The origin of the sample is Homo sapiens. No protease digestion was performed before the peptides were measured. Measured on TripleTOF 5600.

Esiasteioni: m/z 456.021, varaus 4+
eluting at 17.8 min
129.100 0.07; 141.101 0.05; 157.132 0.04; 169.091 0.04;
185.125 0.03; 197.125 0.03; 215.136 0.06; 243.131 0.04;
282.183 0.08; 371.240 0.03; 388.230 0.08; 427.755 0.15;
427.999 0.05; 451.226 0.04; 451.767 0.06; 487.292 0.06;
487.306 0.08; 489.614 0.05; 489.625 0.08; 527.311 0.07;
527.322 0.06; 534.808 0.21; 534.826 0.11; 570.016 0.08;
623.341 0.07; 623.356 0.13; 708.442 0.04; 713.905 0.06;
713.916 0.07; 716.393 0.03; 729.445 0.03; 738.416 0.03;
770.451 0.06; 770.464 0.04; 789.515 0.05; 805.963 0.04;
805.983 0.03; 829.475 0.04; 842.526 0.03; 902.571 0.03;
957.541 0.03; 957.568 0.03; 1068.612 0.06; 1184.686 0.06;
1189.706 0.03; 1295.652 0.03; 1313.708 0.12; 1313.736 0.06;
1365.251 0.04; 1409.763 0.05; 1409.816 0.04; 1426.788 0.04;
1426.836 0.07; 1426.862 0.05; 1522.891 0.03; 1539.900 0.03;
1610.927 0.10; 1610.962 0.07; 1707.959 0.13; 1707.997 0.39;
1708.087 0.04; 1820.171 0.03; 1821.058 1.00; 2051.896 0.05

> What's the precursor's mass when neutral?
It is 1820.055 Da, since (m/z − 1.00728) × 4 gives that value.

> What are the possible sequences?
LPALLENLKLRKQNNG (firm, 99%)

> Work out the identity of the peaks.
- p, 1821.06
- y15, 1708.00
- y15++++, 427.76
- y14, 1610.93
- y15+++, 570.02
- b3, 282.18
- y12, 1426.84
- y9-NH3++, 527.31
- y11, 1313.74
- y10, 1184.69
- p-NH3++++, 451.77
- y12++, 713.91
- y13++, 770.45
- y15++++ isotope, 428.00
- y12-NH3, 1409.76
- y7, 829.48
- y14++, 805.96
- y13-NH3, 1522.89
- y8, 957.57
- y6, 716.39
- y13, 1539.90